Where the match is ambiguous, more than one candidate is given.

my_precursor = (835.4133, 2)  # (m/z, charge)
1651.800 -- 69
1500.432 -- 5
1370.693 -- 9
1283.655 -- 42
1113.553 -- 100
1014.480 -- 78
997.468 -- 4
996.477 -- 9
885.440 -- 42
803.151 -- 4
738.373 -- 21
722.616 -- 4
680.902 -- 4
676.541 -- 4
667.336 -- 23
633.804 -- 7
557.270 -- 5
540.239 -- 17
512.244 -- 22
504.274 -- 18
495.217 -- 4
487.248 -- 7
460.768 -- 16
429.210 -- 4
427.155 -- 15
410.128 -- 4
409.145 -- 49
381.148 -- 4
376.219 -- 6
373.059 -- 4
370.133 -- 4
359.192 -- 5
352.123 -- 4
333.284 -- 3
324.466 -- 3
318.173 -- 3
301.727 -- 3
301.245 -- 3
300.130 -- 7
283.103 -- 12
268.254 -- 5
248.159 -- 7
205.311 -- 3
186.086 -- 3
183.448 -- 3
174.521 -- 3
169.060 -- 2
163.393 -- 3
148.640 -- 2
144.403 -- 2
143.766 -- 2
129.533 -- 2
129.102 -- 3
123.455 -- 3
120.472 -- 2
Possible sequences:
- QGNSGIVEFAYQQTK (very strong)
Calculated monoisotopic mass: 1668.8107 Da
Precursor error: +0.8 ppm
Cleavages seen: 11 of 14
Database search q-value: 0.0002
Observed mass: 1668.812 Da
Stretches of unproven order: Q1-G2, G5-I6, T14-K15
Fragment assignments: 129.102 y1-H2O, 169.060 b2-NH3, 186.086 b2, 248.159 y2, 283.103 b3-NH3, 300.130 b3, 359.192 y3-NH3, 370.133 b4-NH3, 376.219 y3, 427.155 b5-NH3, 487.248 y4-NH3, 504.274 y4, 540.239 b6-NH3, 557.270 b6, 667.336 y5, 738.373 y6, 885.440 y7, 996.477 y8-H2O, 1014.480 y8, 1113.553 y9, 1283.655 y11, 1370.693 y12

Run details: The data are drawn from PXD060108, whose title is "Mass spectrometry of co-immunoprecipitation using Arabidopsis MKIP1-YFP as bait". Species: Arabidopsis thaliana. Sample details: strain: Col-0; extract: anti-YFP co-immunoprecipitate. Digestion protease: trypsin. The spectra were recorded on Q Exactive. Fragment m/z values are singly charged equivalents where a charge could be assigned, and as recorded otherwise.